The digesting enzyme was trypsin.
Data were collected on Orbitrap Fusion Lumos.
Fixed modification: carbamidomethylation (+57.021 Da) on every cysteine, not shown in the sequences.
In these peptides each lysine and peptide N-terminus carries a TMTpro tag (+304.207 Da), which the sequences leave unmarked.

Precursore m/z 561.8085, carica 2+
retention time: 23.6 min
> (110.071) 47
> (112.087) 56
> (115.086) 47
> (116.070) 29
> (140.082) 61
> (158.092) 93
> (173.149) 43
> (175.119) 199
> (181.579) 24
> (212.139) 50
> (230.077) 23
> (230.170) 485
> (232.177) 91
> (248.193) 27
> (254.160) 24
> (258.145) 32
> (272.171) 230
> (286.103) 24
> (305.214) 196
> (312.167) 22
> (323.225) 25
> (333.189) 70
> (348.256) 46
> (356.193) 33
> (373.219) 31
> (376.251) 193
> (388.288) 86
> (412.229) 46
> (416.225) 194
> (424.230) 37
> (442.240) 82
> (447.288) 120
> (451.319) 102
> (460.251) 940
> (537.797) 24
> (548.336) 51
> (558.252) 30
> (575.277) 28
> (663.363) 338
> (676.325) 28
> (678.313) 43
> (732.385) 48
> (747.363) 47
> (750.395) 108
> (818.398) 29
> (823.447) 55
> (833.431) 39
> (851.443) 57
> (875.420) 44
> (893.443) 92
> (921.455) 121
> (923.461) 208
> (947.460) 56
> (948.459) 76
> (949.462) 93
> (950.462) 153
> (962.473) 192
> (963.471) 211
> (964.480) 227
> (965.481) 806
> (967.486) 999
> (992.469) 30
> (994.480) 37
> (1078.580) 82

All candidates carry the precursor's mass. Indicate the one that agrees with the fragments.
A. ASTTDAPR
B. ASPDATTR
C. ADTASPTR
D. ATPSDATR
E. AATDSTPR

The answer is AATDSTPR, option E. Ion types: b and y; matched: 5 for A, 3 for B, 7 for C, 3 for D and 13 for E.

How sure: high, 99%
Ions assigned: 175.119 = y1, 272.171 = y2, 373.219 = y3, 460.251 = y4, 575.277 = y5, 676.325 = y6, 747.363 = y7, 376.251 = b1, 447.288 = b2, 548.336 = b3, 663.363 = b4, 750.395 = b5, 851.443 = b6, 158.092 = y1-NH3, 254.160 = y2-H2O, 356.193 = y3-NH3, 442.240 = y4-H2O, 558.252 = y5-NH3, 732.385 = b5-H2O, 833.431 = b6-H2O, 348.256 = a1, 823.447 = a6, 112.087 = imm. R-NH3, 305.214 = whole tag